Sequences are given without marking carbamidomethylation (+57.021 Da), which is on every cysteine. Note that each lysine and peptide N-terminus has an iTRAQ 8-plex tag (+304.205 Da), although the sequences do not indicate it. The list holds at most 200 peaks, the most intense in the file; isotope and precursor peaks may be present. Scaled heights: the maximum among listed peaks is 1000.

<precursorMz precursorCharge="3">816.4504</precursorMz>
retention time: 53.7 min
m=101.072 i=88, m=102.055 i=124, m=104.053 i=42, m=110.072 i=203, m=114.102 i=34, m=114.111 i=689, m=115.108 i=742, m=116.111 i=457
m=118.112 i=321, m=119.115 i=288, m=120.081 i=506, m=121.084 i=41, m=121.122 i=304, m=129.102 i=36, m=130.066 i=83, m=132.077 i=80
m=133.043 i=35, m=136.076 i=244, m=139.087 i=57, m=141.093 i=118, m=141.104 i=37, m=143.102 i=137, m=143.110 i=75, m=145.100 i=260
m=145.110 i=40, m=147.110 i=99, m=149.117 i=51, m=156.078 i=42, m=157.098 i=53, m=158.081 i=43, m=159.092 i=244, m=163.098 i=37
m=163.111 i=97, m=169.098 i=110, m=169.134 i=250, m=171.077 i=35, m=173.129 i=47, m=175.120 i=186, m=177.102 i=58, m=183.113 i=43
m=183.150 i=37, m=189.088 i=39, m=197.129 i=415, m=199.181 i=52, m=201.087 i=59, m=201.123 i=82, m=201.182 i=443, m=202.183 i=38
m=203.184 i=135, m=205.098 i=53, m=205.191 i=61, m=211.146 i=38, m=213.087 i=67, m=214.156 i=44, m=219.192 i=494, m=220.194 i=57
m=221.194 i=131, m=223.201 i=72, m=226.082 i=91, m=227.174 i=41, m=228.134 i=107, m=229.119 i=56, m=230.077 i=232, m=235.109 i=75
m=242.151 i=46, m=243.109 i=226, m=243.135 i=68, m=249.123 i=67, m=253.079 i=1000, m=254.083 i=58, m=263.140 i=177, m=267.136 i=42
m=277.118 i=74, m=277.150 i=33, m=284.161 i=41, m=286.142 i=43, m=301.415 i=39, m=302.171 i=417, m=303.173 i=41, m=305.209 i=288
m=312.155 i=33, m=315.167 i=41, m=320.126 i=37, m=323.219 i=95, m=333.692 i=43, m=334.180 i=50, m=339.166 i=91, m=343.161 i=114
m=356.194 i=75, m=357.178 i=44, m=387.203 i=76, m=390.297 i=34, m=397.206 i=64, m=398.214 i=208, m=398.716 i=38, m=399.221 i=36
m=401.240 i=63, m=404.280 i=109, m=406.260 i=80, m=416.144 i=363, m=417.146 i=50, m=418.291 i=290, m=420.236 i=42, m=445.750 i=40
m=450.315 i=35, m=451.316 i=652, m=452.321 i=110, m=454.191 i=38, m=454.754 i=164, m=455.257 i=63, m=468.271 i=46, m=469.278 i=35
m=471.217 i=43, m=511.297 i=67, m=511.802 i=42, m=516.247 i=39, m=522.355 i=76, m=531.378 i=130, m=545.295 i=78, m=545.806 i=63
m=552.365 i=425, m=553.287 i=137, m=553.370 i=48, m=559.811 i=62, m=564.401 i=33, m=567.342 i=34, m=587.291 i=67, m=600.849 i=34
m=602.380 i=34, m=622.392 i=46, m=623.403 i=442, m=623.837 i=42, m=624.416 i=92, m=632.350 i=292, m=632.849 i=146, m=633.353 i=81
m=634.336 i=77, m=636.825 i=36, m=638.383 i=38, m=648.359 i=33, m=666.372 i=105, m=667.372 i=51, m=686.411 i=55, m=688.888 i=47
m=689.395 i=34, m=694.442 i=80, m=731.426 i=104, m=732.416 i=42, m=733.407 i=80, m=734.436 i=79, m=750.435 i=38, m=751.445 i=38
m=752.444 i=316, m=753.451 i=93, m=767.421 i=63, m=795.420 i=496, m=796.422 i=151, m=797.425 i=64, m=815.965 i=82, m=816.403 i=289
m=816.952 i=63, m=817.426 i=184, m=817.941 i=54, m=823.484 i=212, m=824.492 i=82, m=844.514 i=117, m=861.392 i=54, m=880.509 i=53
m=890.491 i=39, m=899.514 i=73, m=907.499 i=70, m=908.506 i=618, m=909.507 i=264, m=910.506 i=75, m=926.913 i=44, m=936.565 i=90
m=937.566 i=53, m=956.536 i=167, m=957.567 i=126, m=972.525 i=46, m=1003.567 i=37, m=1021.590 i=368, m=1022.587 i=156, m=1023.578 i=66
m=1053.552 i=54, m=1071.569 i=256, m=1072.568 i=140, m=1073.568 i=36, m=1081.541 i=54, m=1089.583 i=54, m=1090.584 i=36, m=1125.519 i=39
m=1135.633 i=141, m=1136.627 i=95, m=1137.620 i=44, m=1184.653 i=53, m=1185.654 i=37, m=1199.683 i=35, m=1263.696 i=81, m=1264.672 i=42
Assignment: TM[Oxidation]LELLNQLDGFEATK [near certain, 99%]
Error: +2.2 ppm
Matched intensity: 39%
Taxon: Penaeus vannamei
Precursor neutral mass: 2446.329 Da
Ion assignments: imm. Q 101.072; imm. E 102.055; imm. M 104.053; tag reporter 114.102; tag reporter 114.111; tag reporter 115.108; tag reporter 116.111; tag reporter 118.112; tag reporter 119.115; tag reporter 121.122; internal-LDG 286.142; internal-DGF 320.126; internal-LNQ 356.194; internal-QLD 357.178; b1 406.260; y1 451.316; y1 isotope 452.321; internal-LLNQ 469.278; internal-NQLD 471.217; y2 552.365; y2 isotope 553.370; b3-CH4SO 602.380; y3 623.403; y14+++ 632.350; a3 638.383; b4-CH4SO 731.426; y4-H2O 734.436; y4 752.444; y4 isotope 753.451; b4 795.420; b4 isotope 796.422; b4 2nd isotope 797.425; b5-CH4SO 844.514; a5 880.509; b5-H2O 890.491; y5 899.514; b5 908.506; b5 isotope 909.507; b5 2nd isotope 910.506; y6 956.536; b6 1021.590; b6 isotope 1022.587; y7-H2O 1053.552; y7 1071.569; y7 isotope 1072.568; y7 2nd isotope 1073.568; b7 1135.633; b7 isotope 1136.627; y8 1184.653; y8 isotope 1185.654; b8 1263.696

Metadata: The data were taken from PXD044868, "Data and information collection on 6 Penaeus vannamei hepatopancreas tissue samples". The sample analysed here came from Penaeus vannamei. Recorded for this sample: material: hepatopancreas; treatment: white spot syndrome virus infection; time: 12 h post infection. Proteolytic enzyme: trypsin. The mass spectrometer was Q Exactive HF.